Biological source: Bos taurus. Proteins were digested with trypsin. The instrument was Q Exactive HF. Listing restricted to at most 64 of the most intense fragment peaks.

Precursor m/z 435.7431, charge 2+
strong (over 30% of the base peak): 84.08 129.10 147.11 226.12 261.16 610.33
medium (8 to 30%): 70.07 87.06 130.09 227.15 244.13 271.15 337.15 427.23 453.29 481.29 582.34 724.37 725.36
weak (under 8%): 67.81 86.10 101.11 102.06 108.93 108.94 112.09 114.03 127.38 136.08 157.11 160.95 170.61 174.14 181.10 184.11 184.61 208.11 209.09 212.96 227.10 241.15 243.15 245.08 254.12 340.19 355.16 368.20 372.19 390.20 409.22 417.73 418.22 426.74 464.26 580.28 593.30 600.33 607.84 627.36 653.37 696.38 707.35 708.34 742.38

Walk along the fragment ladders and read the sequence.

The precursor m/z of 435.7431 at charge 2+ translates to a neutral mass of 869.472 Da.

Series: y; read from: C-terminus; start: water plus a proton (19.018):
y1 147.11: +128.09 = K
y2 261.16: +114.05 = N
y3 390.20: +129.04 = E
y5 600.33: +210.13 = a gap consistent with L/I + P
MH+ exceeds the last y ion by 270.15, corresponding to a gap consistent with N + R

Beginning at a proton (1.007), read the b ions from the N-terminus:
b2 271.15: +270.14 = a gap consistent with N + R
b3 368.20: +97.05 = P
b4 481.29: +113.09 = L/I
b5 610.33: +129.04 = E
b6 724.37: +114.04 = N
Last b ion to MH+ minus water: 128.10 = K

Reading, N- to C-terminus: <gap 270.14>PLENK (unresolved stretches are given as masses). Each L may be isoleucine.

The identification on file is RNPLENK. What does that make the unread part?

270.14: RN, 270.144 by calculation
The whole peptide comes to 869.472 Da, against 869.472 measured.

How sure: almost certain, 99%
Marked peaks:
imm P	70.07
imm K-NH3	84.08
imm L/I	86.10
imm N	87.06
imm K	101.11
imm E	102.06
imm R-NH3	112.09
y1-H2O	129.10
y1-NH3	130.09
y1	147.11
b4++	241.15
y2-H2O	243.15
y2-NH3	244.13
b2-NH3	254.12
y2	261.16
b2	271.15
internal PLE	340.19
b3	368.20
y3-H2O	372.19
y3	390.20
precursor-H2O++	426.74
precursor-NH3++	427.23
a4	453.29
b4-NH3	464.26
b4	481.29
a5	582.34
b5-NH3	593.30
y5	600.33
b5	610.33
a6	696.38
b6-NH3	707.35
b6	724.37